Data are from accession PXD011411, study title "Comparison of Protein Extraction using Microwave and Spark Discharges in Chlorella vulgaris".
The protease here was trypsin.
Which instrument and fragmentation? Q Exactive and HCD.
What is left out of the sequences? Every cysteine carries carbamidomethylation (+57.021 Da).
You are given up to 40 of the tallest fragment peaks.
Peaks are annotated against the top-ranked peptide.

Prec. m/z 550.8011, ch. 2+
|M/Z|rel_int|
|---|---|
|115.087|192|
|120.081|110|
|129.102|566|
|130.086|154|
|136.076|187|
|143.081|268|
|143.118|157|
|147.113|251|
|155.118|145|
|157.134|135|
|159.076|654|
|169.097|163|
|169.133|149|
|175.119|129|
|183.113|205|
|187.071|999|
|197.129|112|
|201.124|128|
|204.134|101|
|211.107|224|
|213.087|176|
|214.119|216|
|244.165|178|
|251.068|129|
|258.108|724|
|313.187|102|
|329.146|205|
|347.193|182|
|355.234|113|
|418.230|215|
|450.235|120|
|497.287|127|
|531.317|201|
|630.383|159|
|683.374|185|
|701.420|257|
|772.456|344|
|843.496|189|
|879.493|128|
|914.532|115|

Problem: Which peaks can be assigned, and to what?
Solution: internal AA-CO (115.087), y1-H2O (129.102), y1-NH3 (130.086), internal AA (143.081), y1 (147.113), a2 (159.076), b2 (187.071), internal AAA (214.119), b3 (258.108), internal AAAV (313.187), b4 (329.146), y3 (347.193), internal AAVL (355.234), y4 (418.230), y5 (531.317), y6 (630.383), b8 (683.374), y7 (701.420), y8 (772.456), y9 (843.496), y10 (914.532)

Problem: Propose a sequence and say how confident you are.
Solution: N(+0.98)AAAAAVLAAEK
Estimated confidence: confident

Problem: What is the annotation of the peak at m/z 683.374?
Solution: You are looking at b8 at m/z 683.374, which corresponds to the first 8 residues (NAAAAAVL), charge 1+.

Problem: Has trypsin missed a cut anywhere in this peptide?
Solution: No missed cleavages.